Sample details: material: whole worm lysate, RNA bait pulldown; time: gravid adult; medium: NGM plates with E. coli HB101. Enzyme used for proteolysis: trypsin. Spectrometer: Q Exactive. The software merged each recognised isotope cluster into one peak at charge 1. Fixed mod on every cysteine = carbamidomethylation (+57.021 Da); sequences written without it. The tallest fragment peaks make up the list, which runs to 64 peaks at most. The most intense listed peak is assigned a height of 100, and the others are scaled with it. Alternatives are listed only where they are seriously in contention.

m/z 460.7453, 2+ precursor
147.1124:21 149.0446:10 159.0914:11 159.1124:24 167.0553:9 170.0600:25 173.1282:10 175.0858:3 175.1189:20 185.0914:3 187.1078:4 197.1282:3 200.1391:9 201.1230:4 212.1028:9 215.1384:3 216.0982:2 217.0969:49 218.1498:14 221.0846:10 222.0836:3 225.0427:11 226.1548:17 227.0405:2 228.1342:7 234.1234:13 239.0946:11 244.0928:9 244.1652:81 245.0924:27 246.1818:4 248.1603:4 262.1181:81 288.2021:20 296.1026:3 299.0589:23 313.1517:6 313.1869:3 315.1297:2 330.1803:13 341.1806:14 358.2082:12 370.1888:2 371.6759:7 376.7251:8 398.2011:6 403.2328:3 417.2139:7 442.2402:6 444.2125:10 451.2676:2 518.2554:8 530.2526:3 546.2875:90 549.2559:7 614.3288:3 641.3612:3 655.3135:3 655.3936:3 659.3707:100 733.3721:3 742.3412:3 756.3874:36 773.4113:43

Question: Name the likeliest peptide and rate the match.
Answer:
* FNLSTNPK, very high, 99%

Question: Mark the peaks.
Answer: y1 147.1124; y2 244.1652; y3 358.2082; y5 546.2875; y6 659.3707; y7 773.4113; b2 262.1181; y2-H2O 226.1548; y3-NH3 341.1806; y6-H2O 641.3612; y7-NH3 756.3874; b2-NH3 245.0924; a2 234.1234; LS-CO internal 173.1282; NL-CO internal 200.1391; LS internal 201.1230; NP internal 212.1028; TN internal 216.0982; NL internal 228.1342; TNP internal 313.1517

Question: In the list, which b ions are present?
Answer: b2.

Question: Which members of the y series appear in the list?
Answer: y1, y2, y3, y5, y6 and y7.

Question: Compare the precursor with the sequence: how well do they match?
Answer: The theoretical m/z is 460.7454, which gives an error of -0.3 ppm.

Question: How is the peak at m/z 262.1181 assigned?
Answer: The peak at m/z 262.1181 is assigned to b2, which represents the first 2 residues (FN), charge 1+.